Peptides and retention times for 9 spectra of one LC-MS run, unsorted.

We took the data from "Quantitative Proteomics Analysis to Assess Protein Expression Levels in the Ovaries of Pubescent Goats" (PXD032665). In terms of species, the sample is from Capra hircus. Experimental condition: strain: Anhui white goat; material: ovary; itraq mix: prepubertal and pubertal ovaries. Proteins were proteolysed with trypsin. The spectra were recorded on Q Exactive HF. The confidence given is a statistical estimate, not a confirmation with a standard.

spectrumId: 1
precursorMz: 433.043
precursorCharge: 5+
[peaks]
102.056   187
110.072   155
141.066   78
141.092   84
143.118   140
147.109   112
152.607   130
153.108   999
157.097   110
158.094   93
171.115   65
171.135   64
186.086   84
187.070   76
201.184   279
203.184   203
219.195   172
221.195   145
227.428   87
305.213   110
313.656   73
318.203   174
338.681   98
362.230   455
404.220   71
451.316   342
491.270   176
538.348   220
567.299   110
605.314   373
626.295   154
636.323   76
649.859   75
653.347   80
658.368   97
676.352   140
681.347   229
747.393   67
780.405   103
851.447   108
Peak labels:
  451.32 y1+
  538.35 y2+
  318.20 y3++
  658.37 y9++
  362.23 b1+
  491.27 b2+
  605.31 b3+
  676.35 b4+
  747.39 b5+
  649.86 y9-NH3++
  102.06 immonium E
  305.21 cleaved tag
Shortlist:
#1 [+304.2054]-GENAAVNQRPANPSK[+304.2054] (0.99)
Elution time: 22.6 minutes

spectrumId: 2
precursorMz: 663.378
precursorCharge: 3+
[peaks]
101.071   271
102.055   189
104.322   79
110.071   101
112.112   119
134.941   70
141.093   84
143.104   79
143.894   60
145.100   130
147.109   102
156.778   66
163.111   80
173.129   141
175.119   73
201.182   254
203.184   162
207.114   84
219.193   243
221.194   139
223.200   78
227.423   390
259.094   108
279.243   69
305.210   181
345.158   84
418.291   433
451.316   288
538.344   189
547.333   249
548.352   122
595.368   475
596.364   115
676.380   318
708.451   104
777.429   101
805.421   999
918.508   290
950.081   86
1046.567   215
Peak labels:
  451.32 y1+
  538.34 y2+
  595.37 y3+
  708.45 y4+
  418.29 b1+
  547.33 b2+
  676.38 b3+
  805.42 b4+
  918.51 b5+
  1046.57 b6+
  777.43 a4+
  101.07 immonium Q
  102.06 immonium E
  305.21 cleaved tag
Shortlist:
#1 [+304.2054]-LEEELQFSLGSK[+304.2054] (0.99)
Elution time: 52.4 minutes

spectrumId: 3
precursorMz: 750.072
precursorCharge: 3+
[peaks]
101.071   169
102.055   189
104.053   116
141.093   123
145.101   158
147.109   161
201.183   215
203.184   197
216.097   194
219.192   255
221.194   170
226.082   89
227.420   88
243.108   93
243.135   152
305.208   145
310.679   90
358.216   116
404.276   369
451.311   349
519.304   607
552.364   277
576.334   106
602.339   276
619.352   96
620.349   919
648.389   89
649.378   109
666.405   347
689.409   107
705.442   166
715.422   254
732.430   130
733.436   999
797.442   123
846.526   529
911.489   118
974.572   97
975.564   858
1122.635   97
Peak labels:
  451.31 y1+
  552.36 y2+
  666.41 y3+
  797.44 y4+
  911.49 y5+
  404.28 b1+
  519.30 b2+
  620.35 b3+
  733.44 b4+
  846.53 b5+
  975.56 b6+
  1122.64 b7+
  648.39 y3-H2O+
  649.38 y3-NH3+
  602.34 b3-H2O+
  715.42 b4-H2O+
  705.44 a4+
  216.10 internal SQ
  243.11 internal QN
  243.14 internal LE
  101.07 immonium Q
  102.06 immonium E
  104.05 immonium M
  305.21 cleaved tag
Shortlist:
#1 [+304.2054]-VDTILEFSQNMNTK[+304.2054] (0.99)
Elution time: 55.0 minutes

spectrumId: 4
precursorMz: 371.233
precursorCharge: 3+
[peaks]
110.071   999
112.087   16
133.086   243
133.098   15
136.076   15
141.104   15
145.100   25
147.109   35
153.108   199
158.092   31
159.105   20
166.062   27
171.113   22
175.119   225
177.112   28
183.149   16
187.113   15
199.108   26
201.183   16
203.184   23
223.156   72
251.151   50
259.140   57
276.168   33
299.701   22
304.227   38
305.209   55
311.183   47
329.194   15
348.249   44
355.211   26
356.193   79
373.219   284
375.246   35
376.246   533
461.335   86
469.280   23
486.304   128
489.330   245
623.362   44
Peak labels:
  175.12 y1+
  276.17 y2+
  373.22 y3+
  187.11 y3++
  486.30 y4+
  623.36 y5+
  376.25 b1+
  489.33 b2+
  158.09 y1-NH3+
  259.14 y2-NH3+
  355.21 y3-H2O+
  356.19 y3-NH3+
  469.28 y4-NH3+
  348.25 a1+
  461.34 a2+
  171.11 internal PT-CO
  199.11 internal PT
  223.16 internal LH-CO
  251.15 internal LH
  110.07 immonium H
  112.09 immonium R-NH3
Shortlist:
#1 [+304.2054]-ALHLPTR (0.95)
Elution time: 31.1 minutes

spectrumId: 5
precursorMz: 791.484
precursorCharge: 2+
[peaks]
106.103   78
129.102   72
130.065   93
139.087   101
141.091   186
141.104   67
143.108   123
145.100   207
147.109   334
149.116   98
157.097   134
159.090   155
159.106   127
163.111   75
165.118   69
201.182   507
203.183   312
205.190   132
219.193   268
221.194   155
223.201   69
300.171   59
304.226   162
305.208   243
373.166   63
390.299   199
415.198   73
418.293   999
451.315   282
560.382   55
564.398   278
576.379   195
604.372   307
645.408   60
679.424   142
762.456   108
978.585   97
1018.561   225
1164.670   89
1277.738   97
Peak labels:
  451.32 y1+
  564.40 y2+
  679.42 y3+
  978.59 y5+
  1164.67 y6+
  418.29 b1+
  604.37 b2+
  1018.56 b5+
  390.30 a1+
  576.38 a2+
  762.46 a3+
  300.17 internal WL
  373.17 internal WW
  159.09 immonium W
  305.21 cleaved tag
Shortlist:
#1 [+304.2054]-LWWLDLK[+304.2054] (0.98)
Elution time: 57.9 minutes

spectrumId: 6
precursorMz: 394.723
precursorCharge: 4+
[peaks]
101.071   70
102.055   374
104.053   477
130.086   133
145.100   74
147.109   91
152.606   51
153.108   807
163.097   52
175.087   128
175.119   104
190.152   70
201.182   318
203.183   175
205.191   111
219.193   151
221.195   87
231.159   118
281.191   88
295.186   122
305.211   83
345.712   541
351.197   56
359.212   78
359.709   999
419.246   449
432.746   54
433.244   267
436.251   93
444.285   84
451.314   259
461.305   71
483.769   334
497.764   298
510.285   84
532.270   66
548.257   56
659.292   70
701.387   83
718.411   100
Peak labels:
  451.31 y1+
  461.31 b1+
  231.16 b1++
  295.19 b2++
  718.41 b3+
  359.71 b3++
  433.24 b4++
  497.76 b5++
  701.39 b3-NH3+
  351.20 b3-NH3++
  101.07 immonium Q
  102.06 immonium E
  104.05 immonium M
  305.21 cleaved tag
Shortlist:
#1 [+304.2054]-RQEFEMK[+304.2054] (0.99)
Elution time: 27.5 minutes

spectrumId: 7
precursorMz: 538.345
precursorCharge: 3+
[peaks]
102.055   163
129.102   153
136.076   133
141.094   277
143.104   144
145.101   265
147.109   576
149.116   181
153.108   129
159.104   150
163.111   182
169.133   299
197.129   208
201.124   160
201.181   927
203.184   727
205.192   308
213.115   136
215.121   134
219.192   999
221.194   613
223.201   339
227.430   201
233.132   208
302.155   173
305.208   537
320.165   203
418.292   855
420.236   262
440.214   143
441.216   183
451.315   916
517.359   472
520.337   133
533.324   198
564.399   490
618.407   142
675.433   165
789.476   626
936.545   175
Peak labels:
  451.32 y1+
  564.40 y2+
  418.29 b1+
  517.36 b2+
  618.41 b3+
  675.43 b4+
  789.48 b5+
  936.55 b6+
Shortlist:
#1 [+304.2054]-IVTGNFILK[+304.2054] (0.99)
Elution time: 49.5 minutes

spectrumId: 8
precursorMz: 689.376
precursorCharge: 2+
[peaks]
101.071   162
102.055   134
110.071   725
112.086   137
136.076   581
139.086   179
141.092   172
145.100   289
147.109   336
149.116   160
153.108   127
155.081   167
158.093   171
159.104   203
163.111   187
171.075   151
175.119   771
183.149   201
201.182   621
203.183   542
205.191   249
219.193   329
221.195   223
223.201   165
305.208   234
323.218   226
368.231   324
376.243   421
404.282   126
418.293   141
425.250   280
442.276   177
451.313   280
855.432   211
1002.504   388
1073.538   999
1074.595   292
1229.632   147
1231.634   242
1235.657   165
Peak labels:
  175.12 y1+
  442.28 y4+
  855.43 y7+
  1002.50 y8+
  158.09 y1-NH3+
  368.23 y3-NH3+
  425.25 y4-NH3+
  112.09 immonium R-NH3
  136.08 immonium Y
Shortlist:
#1 [+304.2054]-AFSYYGPLR (0.99)
Elution time: 44.1 minutes

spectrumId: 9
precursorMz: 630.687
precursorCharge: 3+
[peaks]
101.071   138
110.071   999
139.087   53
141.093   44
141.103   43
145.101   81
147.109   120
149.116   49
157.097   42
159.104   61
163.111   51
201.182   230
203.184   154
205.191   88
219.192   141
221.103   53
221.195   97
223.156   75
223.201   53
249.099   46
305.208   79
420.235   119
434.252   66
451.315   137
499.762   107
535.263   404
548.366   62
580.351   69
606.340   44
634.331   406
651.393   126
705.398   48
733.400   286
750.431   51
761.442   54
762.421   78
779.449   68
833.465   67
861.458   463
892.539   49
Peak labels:
  451.32 y1+
  580.35 y2+
  651.39 y3+
  779.45 y4+
  892.54 y5+
  420.24 b1+
  535.26 b2+
  634.33 b3+
  733.40 b4+
  861.46 b5+
  499.76 b6++
  761.44 y4-H2O+
  762.42 y4-NH3+
  606.34 a3+
  833.47 a5+
  101.07 immonium Q
  110.07 immonium H
Shortlist:
#1 [+304.2054]-DDVVQHIQAEK[+304.2054] (0.99)
Elution time: 33.1 minutes